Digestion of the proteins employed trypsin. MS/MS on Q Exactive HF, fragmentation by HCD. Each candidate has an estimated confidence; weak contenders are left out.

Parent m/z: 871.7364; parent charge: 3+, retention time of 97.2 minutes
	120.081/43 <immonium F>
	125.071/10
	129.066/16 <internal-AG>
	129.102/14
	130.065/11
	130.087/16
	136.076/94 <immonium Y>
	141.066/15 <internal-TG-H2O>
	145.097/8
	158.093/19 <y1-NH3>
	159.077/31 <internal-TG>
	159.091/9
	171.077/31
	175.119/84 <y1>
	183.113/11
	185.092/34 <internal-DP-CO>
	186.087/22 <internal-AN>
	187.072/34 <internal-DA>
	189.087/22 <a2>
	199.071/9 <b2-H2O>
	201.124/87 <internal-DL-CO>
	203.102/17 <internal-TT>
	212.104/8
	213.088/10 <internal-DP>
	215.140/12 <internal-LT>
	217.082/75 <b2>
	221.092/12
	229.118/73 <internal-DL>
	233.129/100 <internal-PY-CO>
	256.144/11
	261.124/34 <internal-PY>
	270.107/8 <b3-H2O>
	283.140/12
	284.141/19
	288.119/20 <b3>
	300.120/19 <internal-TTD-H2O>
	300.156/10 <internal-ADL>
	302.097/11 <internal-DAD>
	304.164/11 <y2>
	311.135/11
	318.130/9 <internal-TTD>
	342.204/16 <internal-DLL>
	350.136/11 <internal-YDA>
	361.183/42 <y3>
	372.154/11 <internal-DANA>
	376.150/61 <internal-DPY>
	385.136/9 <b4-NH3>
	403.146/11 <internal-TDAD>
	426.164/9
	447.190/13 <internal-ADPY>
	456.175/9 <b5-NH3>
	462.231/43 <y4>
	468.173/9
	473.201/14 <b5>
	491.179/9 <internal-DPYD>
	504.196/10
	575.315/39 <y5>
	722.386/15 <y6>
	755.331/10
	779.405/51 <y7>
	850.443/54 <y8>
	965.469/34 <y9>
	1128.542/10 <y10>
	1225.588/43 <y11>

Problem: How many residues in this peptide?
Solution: Its length is 25 residues.

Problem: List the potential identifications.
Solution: TDANAADLLTTDADPYDAGFLTGER (99%)

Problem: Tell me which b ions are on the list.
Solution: b2, b3 and b5.

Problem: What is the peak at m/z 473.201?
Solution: m/z 473.201, ion b5, the first 5 residues (TDANA), charge 1+.

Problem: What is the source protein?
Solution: Isocitrate lyase (aceA, A0A3S7P7D6, Aeromonas caviae), residues 235 to 259; number of other genes with the same peptide: 1.

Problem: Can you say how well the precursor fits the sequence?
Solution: By calculation the m/z is 871.7365, which means an error of -0.2 ppm.